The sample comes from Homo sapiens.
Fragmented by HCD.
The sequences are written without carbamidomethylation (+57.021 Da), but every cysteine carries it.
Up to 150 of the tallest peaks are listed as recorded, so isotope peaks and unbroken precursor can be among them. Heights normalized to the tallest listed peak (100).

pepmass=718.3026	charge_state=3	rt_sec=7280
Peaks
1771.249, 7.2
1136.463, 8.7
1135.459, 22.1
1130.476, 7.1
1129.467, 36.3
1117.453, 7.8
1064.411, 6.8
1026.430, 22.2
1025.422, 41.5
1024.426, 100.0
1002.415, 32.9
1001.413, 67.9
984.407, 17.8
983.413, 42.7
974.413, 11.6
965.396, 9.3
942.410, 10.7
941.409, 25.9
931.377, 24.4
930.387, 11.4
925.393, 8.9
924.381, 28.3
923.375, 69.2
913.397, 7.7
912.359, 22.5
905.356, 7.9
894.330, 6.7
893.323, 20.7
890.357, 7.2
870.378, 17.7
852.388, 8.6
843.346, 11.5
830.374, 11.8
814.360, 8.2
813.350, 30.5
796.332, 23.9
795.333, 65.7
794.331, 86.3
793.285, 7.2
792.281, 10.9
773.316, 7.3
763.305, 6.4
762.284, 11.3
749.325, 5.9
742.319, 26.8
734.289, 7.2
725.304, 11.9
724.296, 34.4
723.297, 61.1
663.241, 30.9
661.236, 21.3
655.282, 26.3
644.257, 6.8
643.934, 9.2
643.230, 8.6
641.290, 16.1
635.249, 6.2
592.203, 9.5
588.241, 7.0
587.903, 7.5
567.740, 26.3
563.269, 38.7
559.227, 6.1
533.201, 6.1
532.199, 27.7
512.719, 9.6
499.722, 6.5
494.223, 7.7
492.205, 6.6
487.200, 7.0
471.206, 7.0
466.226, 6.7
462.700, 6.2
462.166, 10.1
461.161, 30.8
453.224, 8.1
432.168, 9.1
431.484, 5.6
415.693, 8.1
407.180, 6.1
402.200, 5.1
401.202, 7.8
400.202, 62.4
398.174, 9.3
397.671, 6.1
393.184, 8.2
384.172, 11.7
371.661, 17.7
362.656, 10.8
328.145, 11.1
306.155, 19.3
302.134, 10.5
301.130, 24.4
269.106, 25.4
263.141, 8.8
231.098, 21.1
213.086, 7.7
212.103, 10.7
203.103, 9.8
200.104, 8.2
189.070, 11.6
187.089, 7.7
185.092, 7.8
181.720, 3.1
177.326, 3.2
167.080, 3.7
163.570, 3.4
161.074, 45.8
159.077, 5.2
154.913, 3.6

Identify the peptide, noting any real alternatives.
  GMPAHFSDSAQTEACYHML - confident

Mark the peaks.
internal SA	159.077
a2	161.074
b2	189.070
internal AQ	200.104
internal TE-CO	203.103
internal TE-H2O	213.086
internal TE	231.098
y2	263.141
internal HM	269.106
internal YH	301.130
internal TEA	302.134
internal PAH	306.155
y6²⁺	397.671
y3	400.202
y3 13C	401.202
internal YHM	432.168
internal PAHF	453.224
internal CYH	461.161
internal TEAC	462.166
a5	466.226
b10-H2O²⁺	492.205
b5	494.223
y8²⁺	512.719
internal ACYH	532.199
internal ACYH 13C	533.201
y4	563.269
y9-H2O²⁺	567.740
internal CYHM	592.203
b6	641.290
internal PAHFSD	655.282
y5	723.297
y5 13C	724.296
y5 13C2	725.304
y6	794.331
y6 13C	795.333
y6 13C2	796.332
b8	843.346
y15-NH3²⁺	890.357
y7-H2O	905.356
b9-H2O	912.359
y7	923.375
y7 13C	924.381
b9	930.387
y17-NH3²⁺	974.413
b10-H2O	983.413
b10	1001.413
b10 13C	1002.415
y8	1024.426
y8 13C	1025.422
y8 13C2	1026.430
b11	1129.467
b11 13C	1130.476
y9-NH3	1135.459
y9-NH3 13C	1136.463

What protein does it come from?
Fermitin family homolog 3 (FERMT3, Q86UX7), residues 180 to 198.

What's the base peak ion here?
The annotation at m/z 1024.426 is y8, which stands for the last 8 residues (TEACYHML), charge 1+.

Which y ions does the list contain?
y2, y3, y4, y5, y6, y7 and y8.